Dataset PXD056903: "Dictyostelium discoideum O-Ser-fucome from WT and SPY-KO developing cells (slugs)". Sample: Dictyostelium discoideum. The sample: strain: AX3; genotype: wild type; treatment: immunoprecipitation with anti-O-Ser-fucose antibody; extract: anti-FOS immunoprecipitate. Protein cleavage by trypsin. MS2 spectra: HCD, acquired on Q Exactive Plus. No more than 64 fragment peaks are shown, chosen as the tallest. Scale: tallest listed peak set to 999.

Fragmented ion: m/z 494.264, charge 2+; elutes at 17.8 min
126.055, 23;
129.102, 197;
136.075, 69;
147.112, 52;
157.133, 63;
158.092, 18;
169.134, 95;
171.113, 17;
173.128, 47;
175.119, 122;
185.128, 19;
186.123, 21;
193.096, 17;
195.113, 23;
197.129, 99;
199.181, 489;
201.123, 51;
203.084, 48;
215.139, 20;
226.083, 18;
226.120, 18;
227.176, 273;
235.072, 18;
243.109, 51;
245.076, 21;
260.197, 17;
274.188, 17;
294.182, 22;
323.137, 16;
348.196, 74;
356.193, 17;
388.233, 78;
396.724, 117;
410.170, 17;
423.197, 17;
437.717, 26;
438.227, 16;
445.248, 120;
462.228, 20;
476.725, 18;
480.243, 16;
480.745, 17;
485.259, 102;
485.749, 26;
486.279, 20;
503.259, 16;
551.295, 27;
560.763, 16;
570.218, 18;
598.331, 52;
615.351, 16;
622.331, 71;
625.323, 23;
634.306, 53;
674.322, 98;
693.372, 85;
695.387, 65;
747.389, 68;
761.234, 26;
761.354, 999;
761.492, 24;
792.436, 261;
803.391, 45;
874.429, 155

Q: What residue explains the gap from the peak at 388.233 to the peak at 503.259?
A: gap=115.026; residue=aspartate (D); residue mass=115.027

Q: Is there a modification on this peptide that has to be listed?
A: No, there is none to report.

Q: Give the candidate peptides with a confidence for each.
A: ILSGNDNVR [0.99]

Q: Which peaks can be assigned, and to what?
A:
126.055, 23 unknown;
129.102, 197 unknown;
136.075, 69 unknown;
147.112, 52 unknown;
157.133, 63 unknown;
158.092, 18 y1-NH3;
169.134, 95 unknown;
171.113, 17 unknown;
173.128, 47 int(LS-CO);
175.119, 122 y1;
185.128, 19 unknown;
186.123, 21 unknown;
193.096, 17 unknown;
195.113, 23 unknown;
197.129, 99 unknown;
199.181, 489 a2;
201.123, 51 int(LS);
203.084, 48 unknown;
215.139, 20 unknown;
226.083, 18 unknown;
226.120, 18 unknown;
227.176, 273 b2;
235.072, 18 unknown;
243.109, 51 unknown;
245.076, 21 unknown;
260.197, 17 unknown;
274.188, 17 y2;
294.182, 22 unknown;
323.137, 16 unknown;
348.196, 74 unknown;
356.193, 17 unknown;
388.233, 78 y3;
396.724, 117 unknown;
410.170, 17 unknown;
423.197, 17 unknown;
437.717, 26 unknown;
438.227, 16 unknown;
445.248, 120 unknown;
462.228, 20 unknown;
476.725, 18 unknown;
480.243, 16 unknown;
480.745, 17 unknown;
485.259, 102 precursor-H2O++;
485.749, 26 precursor-NH3++;
486.279, 20 unknown;
503.259, 16 y4;
551.295, 27 unknown;
560.763, 16 unknown;
570.218, 18 unknown;
598.331, 52 unknown;
615.351, 16 unknown;
622.331, 71 unknown;
625.323, 23 unknown;
634.306, 53 unknown;
674.322, 98 y6;
693.372, 85 unknown;
695.387, 65 unknown;
747.389, 68 unknown;
761.234, 26 unknown;
761.354, 999 y7;
761.492, 24 unknown;
792.436, 261 unknown;
803.391, 45 unknown;
874.429, 155 unknown

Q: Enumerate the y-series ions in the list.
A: y1, y2, y3, y4, y6 and y7.

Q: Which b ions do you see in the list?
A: b2.

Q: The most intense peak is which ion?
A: The m/z 761.354 peak is y7, meaning the last 7 residues (SGNDNVR), charge 1+.

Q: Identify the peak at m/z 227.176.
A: At m/z 227.176: b2, corresponding to the first 2 residues (IL), charge 1+.